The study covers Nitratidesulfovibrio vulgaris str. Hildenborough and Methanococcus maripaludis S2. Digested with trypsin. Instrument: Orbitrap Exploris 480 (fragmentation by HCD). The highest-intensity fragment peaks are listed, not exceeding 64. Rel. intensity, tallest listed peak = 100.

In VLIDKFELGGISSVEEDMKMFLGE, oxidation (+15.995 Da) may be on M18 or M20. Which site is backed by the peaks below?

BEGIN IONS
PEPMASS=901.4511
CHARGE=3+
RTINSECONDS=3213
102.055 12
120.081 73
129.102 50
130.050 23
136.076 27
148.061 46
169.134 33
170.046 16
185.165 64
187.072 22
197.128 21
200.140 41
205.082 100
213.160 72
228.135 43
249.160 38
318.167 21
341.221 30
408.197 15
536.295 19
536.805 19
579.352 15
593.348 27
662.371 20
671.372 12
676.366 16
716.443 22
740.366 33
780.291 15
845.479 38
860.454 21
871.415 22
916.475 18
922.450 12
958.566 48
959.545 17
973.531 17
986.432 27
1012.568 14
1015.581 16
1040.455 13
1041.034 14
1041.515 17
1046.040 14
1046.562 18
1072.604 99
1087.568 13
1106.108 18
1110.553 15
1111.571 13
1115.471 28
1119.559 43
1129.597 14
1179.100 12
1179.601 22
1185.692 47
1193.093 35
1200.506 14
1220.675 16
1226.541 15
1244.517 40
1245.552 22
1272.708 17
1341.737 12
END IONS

Looking at y6 at 740.366 and b19^2 at 1046.040, the match is with M20, not with M18. The modification resides on M20; written in full, VLIDKFELGGISSVEEDMKM[+15.9949]FLGE.

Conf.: 98%
Fragment matches:
  102.055 Imm-E
  120.081 Imm-F
  130.050 y1-H2O
  148.061 y1
  185.165 a2
  187.072 y2-H2O
  205.082 y2
  213.160 b2
  228.135 int(LGG)
  318.167 y3
  341.221 int(LGGI)
  408.197 int(M[+15.9949]FL)
  536.295 int(KM[+15.9949]FL)
  536.805 b10^2
  593.348 b11^2
  671.372 b13-H2O^2
  676.366 y6-CH4SO
  716.443 b6
  740.366 y6
  845.479 b7
  871.415 y7
  916.475 b17^2
  958.566 b8
  986.432 y8
  1015.581 b9
  1046.040 b19^2
  1072.604 b10
  1110.553 b20-H2O^2
  1115.471 y9
  1119.559 b20^2
  1185.692 b11
  1193.093 b21^2
  1244.517 y10
  1272.708 b12
  1341.737 b13-H2O